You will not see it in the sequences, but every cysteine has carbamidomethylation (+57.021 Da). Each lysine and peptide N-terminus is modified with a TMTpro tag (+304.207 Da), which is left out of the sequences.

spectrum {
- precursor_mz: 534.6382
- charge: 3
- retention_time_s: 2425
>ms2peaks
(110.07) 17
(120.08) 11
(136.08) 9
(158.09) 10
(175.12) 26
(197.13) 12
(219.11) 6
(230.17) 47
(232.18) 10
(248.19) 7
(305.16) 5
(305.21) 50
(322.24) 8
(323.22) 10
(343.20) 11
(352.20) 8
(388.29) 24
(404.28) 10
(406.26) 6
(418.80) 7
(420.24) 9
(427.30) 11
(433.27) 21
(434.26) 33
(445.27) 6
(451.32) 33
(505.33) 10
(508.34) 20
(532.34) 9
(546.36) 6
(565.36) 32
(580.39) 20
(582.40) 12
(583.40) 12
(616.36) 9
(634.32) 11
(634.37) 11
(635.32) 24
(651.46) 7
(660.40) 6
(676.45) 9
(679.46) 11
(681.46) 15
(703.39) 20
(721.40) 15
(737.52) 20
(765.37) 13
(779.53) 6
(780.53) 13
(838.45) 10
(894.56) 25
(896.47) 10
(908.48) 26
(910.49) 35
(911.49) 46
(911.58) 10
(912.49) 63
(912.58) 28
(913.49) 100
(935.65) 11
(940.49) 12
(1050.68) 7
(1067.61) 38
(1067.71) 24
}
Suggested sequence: EVTSASSAGGK
ID confidence: confident
PTMs: only the fixed ones
Theoretical neutral mass: 1600.8917 Da
Error: +0.6 ppm
Matched intensity: 21%
Protein's organism: Mus musculus
Residues the ladder does not order: V2-T3, A5-A8
Assigned peaks:
mz,ion
305.21,tag ion
451.32,y1
434.26,b1
565.36,y3
508.34,y2
703.39,b4-18
721.40,b4
634.37,b3
505.33,a2
616.36,b3-18
406.26,a1

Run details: The sample originates from Mus musculus. The sample: material: chondrocytes; extract: total protein (unenriched); fraction: 01. The protein sample was treated with trypsin for digestion. The experiment used Orbitrap Fusion Lumos as its mass spectrometer.